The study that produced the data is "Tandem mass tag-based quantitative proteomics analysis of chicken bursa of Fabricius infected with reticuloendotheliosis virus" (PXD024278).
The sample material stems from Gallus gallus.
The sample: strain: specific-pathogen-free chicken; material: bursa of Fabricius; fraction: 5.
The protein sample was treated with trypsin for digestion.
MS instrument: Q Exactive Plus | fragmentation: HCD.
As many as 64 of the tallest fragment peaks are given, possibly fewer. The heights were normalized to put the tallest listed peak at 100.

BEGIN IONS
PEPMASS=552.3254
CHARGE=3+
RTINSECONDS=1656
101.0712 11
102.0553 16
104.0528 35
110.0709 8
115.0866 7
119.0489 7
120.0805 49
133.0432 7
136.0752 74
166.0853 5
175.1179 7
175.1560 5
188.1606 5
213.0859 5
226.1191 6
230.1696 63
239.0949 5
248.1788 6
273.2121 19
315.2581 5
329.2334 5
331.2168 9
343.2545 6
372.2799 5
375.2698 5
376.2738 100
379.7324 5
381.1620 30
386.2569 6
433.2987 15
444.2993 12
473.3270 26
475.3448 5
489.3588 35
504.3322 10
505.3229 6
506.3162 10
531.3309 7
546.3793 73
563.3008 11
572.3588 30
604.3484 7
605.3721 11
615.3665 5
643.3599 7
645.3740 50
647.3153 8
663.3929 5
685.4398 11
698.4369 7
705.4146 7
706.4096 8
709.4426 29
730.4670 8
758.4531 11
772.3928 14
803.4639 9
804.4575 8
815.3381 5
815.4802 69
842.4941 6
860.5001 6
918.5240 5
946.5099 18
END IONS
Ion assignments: 376.2738 -> y1 | 489.3588 -> y2 | 546.3793 -> y3 | 709.4426 -> y4 | 331.2168 -> b1 | 444.2993 -> b2 | 531.3309 -> b3 | 645.3740 -> b4 | 758.4531 -> b5 | 815.4802 -> b6 | 946.5099 -> b7 | 730.4670 -> a5 | 918.5240 -> a7 | 104.0528 -> M immonium | 136.0752 -> Y immonium | 230.1696 -> whole tag
Best candidate: [TMT6plex]-TISNLGMYGIK[TMT6plex] (prob. 0.99)
Mods: a TMT 6/10/11-plex tag on the N-terminus and a TMT 6/10/11-plex tag on K11 | Formula: C69[13C]8H129N15[15N]2O20S | Calculated mass: 1653.9530 Da | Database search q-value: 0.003 | Protein: Acetyltransferase component of pyruvate dehydrogenase complex (DLAT, A0A8V0ZWH3) | Position in protein: 549-559 | Measured neutral mass: 1653.954 Da | Order taken from the database: none